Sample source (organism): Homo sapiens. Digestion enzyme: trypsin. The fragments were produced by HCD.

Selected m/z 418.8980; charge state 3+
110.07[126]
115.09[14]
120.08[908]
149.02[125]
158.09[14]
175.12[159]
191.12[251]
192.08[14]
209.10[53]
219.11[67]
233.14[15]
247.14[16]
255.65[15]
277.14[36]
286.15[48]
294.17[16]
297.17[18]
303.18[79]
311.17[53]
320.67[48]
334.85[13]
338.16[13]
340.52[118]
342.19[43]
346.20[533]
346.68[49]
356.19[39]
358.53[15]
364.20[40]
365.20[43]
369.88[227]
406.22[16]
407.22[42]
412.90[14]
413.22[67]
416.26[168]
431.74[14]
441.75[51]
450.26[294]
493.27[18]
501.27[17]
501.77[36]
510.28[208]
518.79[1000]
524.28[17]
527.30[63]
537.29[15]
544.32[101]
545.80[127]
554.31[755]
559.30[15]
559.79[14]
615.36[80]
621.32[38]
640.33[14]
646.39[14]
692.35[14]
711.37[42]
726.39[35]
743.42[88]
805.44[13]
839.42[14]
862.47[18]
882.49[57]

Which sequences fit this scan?
FAHRQAQLQR (0.99)

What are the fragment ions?
518.79 [y8++] | 120.08 [Imm-F] | 554.31 [y9++] | 346.20 [y8+++] | 450.26 [y7++] | 191.12 [a2] | 369.88 [y9+++] | 510.28 [y8-NH3++] | 416.26 [y3] | 175.12 [y1] | 545.80 [y9-NH3++] | 110.07 [Imm-H] | 544.32 [y4] | 743.42 [y6] | 615.36 [y5] | 303.18 [y2] | 413.22 [precursor-NH3+++] | 219.11 [b2] | 527.30 [y4-NH3] | 882.49 [y7-NH3] | 209.10 [internal AH] | 441.75 [y7-NH3++] | 320.67 [b5++] | 286.15 [y2-NH3] | 365.20 [internal AHR] | 711.37 [b6] | 356.19 [b6++] | 726.39 [y6-NH3] | 493.27 [internal AHRQ] | 294.17 [internal HR] | 158.09 [y1-NH3] | 412.90 [precursor-H2O+++] | 640.33 [b5] | 839.42 [b7] | 338.16 [b3-H2O]